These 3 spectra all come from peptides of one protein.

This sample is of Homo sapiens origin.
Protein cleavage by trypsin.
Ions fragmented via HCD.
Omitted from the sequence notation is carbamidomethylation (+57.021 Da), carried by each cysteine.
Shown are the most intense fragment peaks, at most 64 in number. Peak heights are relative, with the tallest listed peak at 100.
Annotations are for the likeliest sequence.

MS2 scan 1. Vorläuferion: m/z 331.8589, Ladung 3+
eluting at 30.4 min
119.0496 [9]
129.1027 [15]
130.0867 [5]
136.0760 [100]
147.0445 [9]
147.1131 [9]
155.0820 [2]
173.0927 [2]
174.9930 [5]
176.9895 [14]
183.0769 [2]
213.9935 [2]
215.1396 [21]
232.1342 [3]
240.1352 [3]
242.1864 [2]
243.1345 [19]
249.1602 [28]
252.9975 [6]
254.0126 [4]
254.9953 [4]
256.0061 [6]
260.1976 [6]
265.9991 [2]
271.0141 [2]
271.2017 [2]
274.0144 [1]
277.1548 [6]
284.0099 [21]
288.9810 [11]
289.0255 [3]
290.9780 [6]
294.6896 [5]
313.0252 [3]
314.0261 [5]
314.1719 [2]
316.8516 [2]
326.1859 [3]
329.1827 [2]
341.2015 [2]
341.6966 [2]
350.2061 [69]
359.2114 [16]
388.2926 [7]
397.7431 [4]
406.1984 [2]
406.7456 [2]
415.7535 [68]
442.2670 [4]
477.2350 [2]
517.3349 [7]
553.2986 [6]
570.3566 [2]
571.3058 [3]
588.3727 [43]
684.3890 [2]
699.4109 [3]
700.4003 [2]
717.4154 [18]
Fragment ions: 147.1131 [y(1)]; 260.1976 [y(2)]; 388.2926 [y(3)]; 517.3349 [y(4)]; 588.3727 [y(5)]; 294.6896 [y(5)++]; 717.4154 [y(6)]; 359.2114 [y(6)++]; 415.7535 [y(7)++]; 277.1548 [b(2)]; 406.1984 [b(3)]; 477.2350 [b(4)]; 129.1027 [y(1)-H2O]; 130.0867 [y(1)-NH3]; 242.1864 [y(2)-H2O]; 570.3566 [y(5)-H2O]; 699.4109 [y(6)-H2O]; 350.2061 [y(6)-H2O++]; 406.7456 [y(7)-H2O++]; 249.1602 [a(2)]; 326.1859 [p-NH3+++]; 215.1396 [internal-LE-CO]; 243.1345 [internal-LE]; 314.1719 [internal-LEA]; 329.1827 [internal-AEK]; 442.2670 [internal-AEKI]; 136.0760 [imm. Y]
Best match: YLEAEKIK - secure, 99%

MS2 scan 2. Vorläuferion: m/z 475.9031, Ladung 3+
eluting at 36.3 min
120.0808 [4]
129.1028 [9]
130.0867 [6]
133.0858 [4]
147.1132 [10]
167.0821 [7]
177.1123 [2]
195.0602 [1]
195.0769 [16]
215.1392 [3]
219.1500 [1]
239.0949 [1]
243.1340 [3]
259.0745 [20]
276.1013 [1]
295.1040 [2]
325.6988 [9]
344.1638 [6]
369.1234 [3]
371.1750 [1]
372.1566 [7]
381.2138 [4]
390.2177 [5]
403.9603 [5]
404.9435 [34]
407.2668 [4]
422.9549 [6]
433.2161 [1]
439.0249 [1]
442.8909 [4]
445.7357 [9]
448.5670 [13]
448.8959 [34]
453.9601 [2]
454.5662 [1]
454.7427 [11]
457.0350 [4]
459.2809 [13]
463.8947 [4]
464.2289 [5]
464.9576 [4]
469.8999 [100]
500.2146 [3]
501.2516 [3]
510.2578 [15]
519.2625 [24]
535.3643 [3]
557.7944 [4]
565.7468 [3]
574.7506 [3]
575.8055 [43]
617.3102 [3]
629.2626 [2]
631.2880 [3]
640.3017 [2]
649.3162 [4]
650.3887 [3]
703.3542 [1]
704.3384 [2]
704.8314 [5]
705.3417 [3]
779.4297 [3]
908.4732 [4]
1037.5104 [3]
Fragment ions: 147.1132 [y(1)]; 407.2668 [y(3)]; 535.3643 [y(4)]; 650.3887 [y(5)]; 325.6988 [y(5)++]; 779.4297 [y(6)]; 390.2177 [y(6)++]; 908.4732 [y(7)]; 454.7427 [y(7)++]; 1037.5104 [y(8)]; 519.2625 [y(8)++]; 575.8055 [y(9)++]; 649.3162 [y(10)++]; 433.2161 [y(10)+++]; 276.1013 [b(2)]; 640.3017 [b(10)++]; 129.1028 [y(1)-H2O]; 130.0867 [y(1)-NH3]; 381.2138 [y(6)-H2O++]; 445.7357 [y(7)-H2O++]; 510.2578 [y(8)-H2O++]; 259.0745 [b(2)-NH3]; 371.1750 [b(3)-H2O]; 372.1566 [b(3)-NH3]; 500.2146 [b(4)-H2O]; 629.2626 [b(5)-H2O]; 574.7506 [b(9)-H2O++]; 631.2880 [b(10)-H2O++]; 469.8999 [p-H2O+++]; 215.1392 [internal-IE-CO]; 243.1340 [internal-IE]; 120.0808 [imm. F]
Best match: QM[Oxidation]IEEEDKFIK - secure, 99%

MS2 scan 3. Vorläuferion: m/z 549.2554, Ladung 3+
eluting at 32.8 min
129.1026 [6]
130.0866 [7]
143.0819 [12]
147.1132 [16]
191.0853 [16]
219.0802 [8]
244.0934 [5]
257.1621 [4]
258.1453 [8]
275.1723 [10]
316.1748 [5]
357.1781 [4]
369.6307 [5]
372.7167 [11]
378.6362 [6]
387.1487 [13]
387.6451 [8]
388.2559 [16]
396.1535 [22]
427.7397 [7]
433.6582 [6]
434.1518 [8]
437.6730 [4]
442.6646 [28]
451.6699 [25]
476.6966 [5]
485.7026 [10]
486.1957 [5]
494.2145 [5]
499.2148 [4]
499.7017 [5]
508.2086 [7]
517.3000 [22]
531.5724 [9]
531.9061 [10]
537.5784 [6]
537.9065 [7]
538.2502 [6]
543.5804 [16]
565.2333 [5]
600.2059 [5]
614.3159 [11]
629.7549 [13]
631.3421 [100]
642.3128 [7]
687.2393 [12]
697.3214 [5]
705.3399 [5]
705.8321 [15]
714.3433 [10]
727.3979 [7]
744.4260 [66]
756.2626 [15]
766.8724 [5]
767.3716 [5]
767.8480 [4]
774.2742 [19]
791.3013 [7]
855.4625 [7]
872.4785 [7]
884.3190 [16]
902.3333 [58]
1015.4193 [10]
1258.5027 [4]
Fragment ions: 147.1132 [y(1)]; 275.1723 [y(2)]; 388.2559 [y(3)]; 517.3000 [y(4)]; 631.3421 [y(5)]; 316.1748 [y(5)++]; 744.4260 [y(6)]; 372.7167 [y(6)++]; 872.4785 [y(7)]; 714.3433 [y(12)++]; 219.0802 [b(2)]; 600.2059 [b(5)]; 687.2393 [b(6)]; 774.2742 [b(7)]; 902.3333 [b(8)]; 451.6699 [b(8)++]; 1015.4193 [b(9)]; 508.2086 [b(9)++]; 565.2333 [b(10)++]; 1258.5027 [b(11)]; 629.7549 [b(11)++]; 129.1026 [y(1)-H2O]; 130.0866 [y(1)-NH3]; 257.1621 [y(2)-H2O]; 258.1453 [y(2)-NH3]; 614.3159 [y(5)-NH3]; 727.3979 [y(6)-NH3]; 855.4625 [y(7)-NH3]; 427.7397 [y(7)-H2O++]; 705.3399 [y(12)-H2O++]; 705.8321 [y(12)-NH3++]; 756.2626 [b(7)-H2O]; 378.6362 [b(7)-H2O++]; 884.3190 [b(8)-H2O]; 442.6646 [b(8)-H2O++]; 499.7017 [b(9)-NH3++]; 191.0853 [a(2)]; 543.5804 [p-NH3+++]; 244.0934 [internal-NE]; 357.1781 [internal-LNE]
Best match: SMEHDSSQLNELQK - secure, 99%

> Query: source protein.
Coiled-coil domain-containing protein 172 (CCDC172, P0C7W6).

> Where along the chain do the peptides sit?
QMIEEEDKFIK (100-110), SMEHDSSQLNELQK (153-166), YLEAEKIK (198-205).

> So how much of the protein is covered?
Out of 258 residues, 33; that is 13%.